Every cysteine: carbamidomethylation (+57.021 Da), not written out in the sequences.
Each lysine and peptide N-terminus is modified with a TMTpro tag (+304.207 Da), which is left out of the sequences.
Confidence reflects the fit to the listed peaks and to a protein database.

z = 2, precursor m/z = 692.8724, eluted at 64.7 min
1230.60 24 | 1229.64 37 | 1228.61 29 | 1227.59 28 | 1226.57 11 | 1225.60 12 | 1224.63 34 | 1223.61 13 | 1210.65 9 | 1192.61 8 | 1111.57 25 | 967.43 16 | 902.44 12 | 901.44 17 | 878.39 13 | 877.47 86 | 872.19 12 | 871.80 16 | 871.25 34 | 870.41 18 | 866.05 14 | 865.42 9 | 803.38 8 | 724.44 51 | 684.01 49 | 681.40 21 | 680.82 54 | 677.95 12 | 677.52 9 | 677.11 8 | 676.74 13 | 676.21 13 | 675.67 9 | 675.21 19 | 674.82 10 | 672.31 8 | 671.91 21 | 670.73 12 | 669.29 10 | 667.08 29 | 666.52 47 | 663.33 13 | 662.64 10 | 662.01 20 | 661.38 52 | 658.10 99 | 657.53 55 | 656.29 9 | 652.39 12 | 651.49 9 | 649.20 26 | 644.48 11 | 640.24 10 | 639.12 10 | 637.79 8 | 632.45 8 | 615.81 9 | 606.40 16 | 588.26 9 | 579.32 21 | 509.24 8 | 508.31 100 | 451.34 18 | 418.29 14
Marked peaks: 508.31 y4, 877.47 b5, 661.38 b3, 724.44 y6, 684.01 p-18(2+), 1111.57 b7, 967.43 y8, 418.29 b1, 878.39 b5 13C, 1210.65 b8, 509.24 y4 13C, 1192.61 b8-18
Best candidate: LQDTDFSVR (0.95)
PTMs: only the fixed ones; Elemental formula: C54[13C]7H98N14[15N]2O20; Calculated mass: 1383.7319 Da; Mass error: -1.2 ppm; Bond coverage: 5 of 8; Species: Streptomyces formicae; Measured neutral mass: 1383.730 Da; Order not fixed by the main ion series: Q2-D3, T4-D5, F6-S7

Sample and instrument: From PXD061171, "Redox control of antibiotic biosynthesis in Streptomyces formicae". Sampled organism(s): Streptomyces formicae. Experimental condition: material: whole-cell biomass; medium: SFM agar; time: 5 days growth. Cleavage enzyme: trypsin. Instrument: Orbitrap Eclipse (fragmentation by CID). Fragments were measured at unit resolution, so match them within 0.5 m/z.